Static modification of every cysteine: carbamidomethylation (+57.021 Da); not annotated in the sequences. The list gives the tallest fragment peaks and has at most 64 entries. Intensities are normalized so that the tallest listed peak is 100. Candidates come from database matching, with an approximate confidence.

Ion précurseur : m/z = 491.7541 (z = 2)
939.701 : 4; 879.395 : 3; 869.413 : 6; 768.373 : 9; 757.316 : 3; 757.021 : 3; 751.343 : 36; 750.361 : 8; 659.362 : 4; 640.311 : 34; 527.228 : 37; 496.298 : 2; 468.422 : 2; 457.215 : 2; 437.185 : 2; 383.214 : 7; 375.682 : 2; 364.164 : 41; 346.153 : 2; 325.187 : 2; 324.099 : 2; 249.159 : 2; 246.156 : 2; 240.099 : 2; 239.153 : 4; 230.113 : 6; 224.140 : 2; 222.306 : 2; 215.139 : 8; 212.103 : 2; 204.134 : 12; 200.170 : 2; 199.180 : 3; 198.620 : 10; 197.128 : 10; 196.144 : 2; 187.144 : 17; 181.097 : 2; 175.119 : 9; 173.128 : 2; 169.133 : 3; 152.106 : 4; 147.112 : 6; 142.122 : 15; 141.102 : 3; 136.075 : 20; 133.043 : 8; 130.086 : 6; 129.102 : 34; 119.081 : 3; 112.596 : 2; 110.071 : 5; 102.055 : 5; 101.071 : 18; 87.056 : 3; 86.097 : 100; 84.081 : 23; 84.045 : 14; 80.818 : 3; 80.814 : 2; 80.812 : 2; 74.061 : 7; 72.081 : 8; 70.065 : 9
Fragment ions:
147.112	y1
204.134	y2
364.164	y3
527.228	y4
640.311	y5
768.373	y6
869.413	y7
215.139	b2
129.102	y1-H2O
130.086	y1-NH3
346.153	y3-H2O
751.343	y6-NH3
197.128	b2-H2O
325.187	b3-H2O
187.144	a2
212.103	int(TQ-H2O)
230.113	int(TQ)
324.099	int(YC)
437.185	int(LYC)
74.061	imm T
84.045	imm Q-NH3
84.081	imm K-NH3
86.097	imm L/I
101.071	imm Q
133.043	imm C(cam)
136.075	imm Y
Putative IDs:
  LTQLYCGK (0.99)
Modified residues: only the fixed ones; Formula: C43H71N11O13S; Monoisotopic mass: 981.4954 Da; Share of listed intensity explained: 75%; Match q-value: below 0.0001

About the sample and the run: The sample was sourced from Schistosoma mansoni. Sample details: material: esophageal fragment of adult worm; time: adult, 45 days after mouse infection. Peptides were produced with trypsin as the protease. Analysis was carried out on Q Exactive HF.